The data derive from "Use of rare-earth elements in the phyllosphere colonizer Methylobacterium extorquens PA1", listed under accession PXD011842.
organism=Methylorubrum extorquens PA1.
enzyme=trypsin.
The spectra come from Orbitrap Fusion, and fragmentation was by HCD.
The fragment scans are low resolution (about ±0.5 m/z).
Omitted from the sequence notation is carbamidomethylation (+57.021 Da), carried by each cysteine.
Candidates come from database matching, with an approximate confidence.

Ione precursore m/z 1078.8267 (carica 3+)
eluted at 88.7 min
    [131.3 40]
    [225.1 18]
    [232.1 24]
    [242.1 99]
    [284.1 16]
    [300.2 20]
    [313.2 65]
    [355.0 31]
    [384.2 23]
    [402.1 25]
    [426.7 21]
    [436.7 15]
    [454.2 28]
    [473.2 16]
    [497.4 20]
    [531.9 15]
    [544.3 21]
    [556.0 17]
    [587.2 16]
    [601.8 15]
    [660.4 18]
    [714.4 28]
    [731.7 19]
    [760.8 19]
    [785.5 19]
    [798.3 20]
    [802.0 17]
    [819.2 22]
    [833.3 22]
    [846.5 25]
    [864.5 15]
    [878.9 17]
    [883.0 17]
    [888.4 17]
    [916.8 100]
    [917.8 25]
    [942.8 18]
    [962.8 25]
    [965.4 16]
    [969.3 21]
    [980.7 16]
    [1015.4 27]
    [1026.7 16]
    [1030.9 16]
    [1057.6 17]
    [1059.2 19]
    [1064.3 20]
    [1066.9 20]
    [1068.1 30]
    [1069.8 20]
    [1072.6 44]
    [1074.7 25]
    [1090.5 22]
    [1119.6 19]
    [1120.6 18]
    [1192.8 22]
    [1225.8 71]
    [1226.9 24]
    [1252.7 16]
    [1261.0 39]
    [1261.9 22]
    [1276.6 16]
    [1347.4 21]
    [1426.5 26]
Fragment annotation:
| m/z | ion |
|---|---|
| 232.1 | y2 |
| 660.4 | y6 |
| 846.5 | y7 |
| 1090.5 | y9 |
| 1261.0 | y23++ |
| 242.1 | b2 |
| 313.2 | b3 |
| 384.2 | b4 |
| 544.3 | b5 |
| 714.4 | b7 |
| 785.5 | b8 |
| 1015.4 | b20++ |
| 225.1 | b2-NH3 |
| 864.5 | b9-H2O |
Peptide call: LQAACGIAPADVMVSTVENTDEDWSFGHGR at M+1
Estimated confidence: 60%
Could also be: LQAACGIAPADVMVSTVEN[+0.9840]TDEDWSFGHGR, 25%; another sequence or form, 15%
Either deamidation, or the instrument picked a heavier isotope.